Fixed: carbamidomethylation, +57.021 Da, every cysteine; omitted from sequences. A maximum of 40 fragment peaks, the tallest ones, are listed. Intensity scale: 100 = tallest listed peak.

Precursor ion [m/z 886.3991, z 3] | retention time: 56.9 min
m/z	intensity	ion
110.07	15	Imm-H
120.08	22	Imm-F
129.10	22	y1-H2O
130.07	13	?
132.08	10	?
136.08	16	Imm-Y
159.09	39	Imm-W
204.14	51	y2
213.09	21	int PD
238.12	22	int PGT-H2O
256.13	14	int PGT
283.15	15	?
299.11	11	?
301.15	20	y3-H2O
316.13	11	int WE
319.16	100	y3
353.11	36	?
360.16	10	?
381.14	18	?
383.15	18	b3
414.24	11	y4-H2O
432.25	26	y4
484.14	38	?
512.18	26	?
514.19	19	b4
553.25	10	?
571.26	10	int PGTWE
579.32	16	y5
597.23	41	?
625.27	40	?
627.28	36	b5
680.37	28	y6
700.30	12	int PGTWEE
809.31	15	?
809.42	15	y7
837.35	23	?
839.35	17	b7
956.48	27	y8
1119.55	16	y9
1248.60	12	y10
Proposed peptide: MNHMLPDPGTWEEYFETFIN(deam)GK (prob. 99%)
Elemental formula: C121H169N27O37S2
Mass error: +5.3 ppm
Intensity explained: 67%
Bond coverage: 13 of 21
Protein: Sulfotransferase 1C2 (SULT1C2, O00338)
Position in protein: 146-167
Species: Homo sapiens
Precursor neutral mass: 2656.175 Da
Stretches of unproven order: M1-H3, P6-D7, P8-E12, G21-K22

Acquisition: Source organism: Homo sapiens. Digestion of the proteins employed trypsin. Peptides were fragmented with HCD.